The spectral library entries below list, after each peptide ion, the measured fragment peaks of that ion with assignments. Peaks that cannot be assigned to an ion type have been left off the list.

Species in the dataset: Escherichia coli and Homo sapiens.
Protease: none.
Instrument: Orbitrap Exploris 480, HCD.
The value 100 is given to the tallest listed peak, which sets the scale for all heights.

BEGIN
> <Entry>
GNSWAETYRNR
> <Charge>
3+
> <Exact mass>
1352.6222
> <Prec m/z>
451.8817
#ProductMz;norm. int.;ion
136.08;5;imm Y
155.05;12;b2-NH3
159.09;13;imm W
172.07;18;b2
173.09;4;int AE-CO
175.12;7;y1
201.09;4;int AE
241.09;5;b3-H2O
242.08;3;b3-NH3
246.12;8;int SW-CO
259.10;3;b3
274.12;5;int SW
355.19;12;y5++
419.71;13;y6++
428.24;2;y3-NH3
446.23;2;y7-H2O++
455.23;100;y7++
539.75;4;y8-NH3++
548.27;37;y8++
582.78;4;y9-H2O++
590.32;2;y4-H2O
591.30;4;y4-NH3
591.79;54;y9++
692.35;7;y5-NH3
821.39;5;y6-NH3
892.43;7;y7-NH3
909.45;3;y7
END
Certainty: 99%

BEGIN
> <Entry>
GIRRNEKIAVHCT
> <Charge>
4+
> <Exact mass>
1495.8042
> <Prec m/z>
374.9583
#ProductMz;norm. int.;ion
110.07;55;imm H
120.07;27;y1
143.12;15;a2
205.07;6;y2-H2O
223.08;10;y2
237.13;12;int VH
241.08;13;int HC
299.18;5;b5++
308.17;18;int AVH
323.20;9;b8+++
342.12;5;y3-H2O
360.13;28;y3
363.70;24;b6++
411.18;9;int AVHC
419.24;9;b7-NH3++
425.59;44;b11+++
427.75;100;b7++
459.20;11;y4
459.92;10;b12+++
512.23;5;y5-H2O
519.81;16;b9++
530.24;26;y5
569.35;20;b10++
709.37;7;b6-NH3
END
Certainty: 99%